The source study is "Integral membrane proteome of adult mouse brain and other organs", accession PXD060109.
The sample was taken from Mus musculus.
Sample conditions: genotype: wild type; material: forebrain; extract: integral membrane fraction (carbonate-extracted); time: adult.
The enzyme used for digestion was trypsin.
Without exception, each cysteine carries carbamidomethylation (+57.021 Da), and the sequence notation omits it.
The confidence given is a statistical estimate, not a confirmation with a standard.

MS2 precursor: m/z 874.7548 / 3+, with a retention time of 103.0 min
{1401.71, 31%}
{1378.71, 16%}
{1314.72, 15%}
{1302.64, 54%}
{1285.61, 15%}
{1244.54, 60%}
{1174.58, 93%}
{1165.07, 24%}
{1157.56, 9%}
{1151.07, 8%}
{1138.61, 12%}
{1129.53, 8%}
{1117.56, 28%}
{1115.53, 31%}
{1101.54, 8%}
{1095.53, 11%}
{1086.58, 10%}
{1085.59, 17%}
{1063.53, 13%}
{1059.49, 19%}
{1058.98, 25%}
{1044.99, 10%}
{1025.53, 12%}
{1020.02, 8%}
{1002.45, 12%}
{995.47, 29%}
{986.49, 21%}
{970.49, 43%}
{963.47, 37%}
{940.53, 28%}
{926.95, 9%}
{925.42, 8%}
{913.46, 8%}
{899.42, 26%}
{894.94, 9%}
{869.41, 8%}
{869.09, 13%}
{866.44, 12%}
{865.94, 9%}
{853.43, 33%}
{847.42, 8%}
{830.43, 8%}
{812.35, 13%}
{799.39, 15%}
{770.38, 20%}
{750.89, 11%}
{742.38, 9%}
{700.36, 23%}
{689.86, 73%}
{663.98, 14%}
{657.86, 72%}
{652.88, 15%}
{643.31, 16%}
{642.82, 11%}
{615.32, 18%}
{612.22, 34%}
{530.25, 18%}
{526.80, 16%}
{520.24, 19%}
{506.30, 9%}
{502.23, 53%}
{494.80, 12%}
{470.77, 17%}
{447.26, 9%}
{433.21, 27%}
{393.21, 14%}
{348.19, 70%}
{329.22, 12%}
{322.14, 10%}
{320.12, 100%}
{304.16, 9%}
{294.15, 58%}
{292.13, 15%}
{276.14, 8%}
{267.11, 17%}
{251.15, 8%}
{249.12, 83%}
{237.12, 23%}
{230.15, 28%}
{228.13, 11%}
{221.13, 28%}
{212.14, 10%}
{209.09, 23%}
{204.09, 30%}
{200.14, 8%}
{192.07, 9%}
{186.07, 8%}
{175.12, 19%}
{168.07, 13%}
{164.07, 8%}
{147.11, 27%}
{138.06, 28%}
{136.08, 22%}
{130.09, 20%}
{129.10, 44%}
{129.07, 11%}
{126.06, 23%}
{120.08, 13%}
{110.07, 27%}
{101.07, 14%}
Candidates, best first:
* [+27.9949]-YQLSIHETEDPNDNRYLLVM[+15.9949]K (probable)
Mods: formylation on the N-terminus and oxidation on M20
Error: -0.2 ppm
Share of listed intensity explained: 49%
Bonds covered: 15 of 20
Annotated peaks: imm Q at 101.07, imm H at 110.07, y(1)-H2O at 129.10, y(1)-NH3 at 130.09, imm Y at 136.08, y(1) at 147.11, a(1) at 164.07, b(1) at 192.07, y(2)-CH4SO at 230.15, y(2)-H2O at 276.14, a(2) at 292.13, y(2) at 294.15, b(2) at 320.12, y(3)-CH4SO at 329.22, y(3) at 393.21, b(3) at 433.21, y(8)-CH4SO++ at 494.80, b(4)-H2O at 502.23, y(4) at 506.30, b(4) at 520.24, y(8)++ at 526.80, b(5)-H2O at 615.32, y(11)-CH4SO++ at 657.86, y(11)++ at 689.86, a(6) at 742.38, b(6) at 770.38, precursor-CH4SO+++ at 853.43, precursor-NH3+++ at 869.09, y(15)-CH4SO++ at 894.94, b(7) at 899.42, y(15)++ at 926.95, y(16)-CH4SO++ at 963.47, y(16)++ at 995.47, b(16)++ at 1002.45, b(17)++ at 1058.98, y(18)-CH4SO++ at 1063.53, y(18)++ at 1095.53, b(18)++ at 1115.53, b(9) at 1129.53, b(19)++ at 1165.07, b(10) at 1244.54, y(11)-CH4SO at 1314.72, y(11) at 1378.71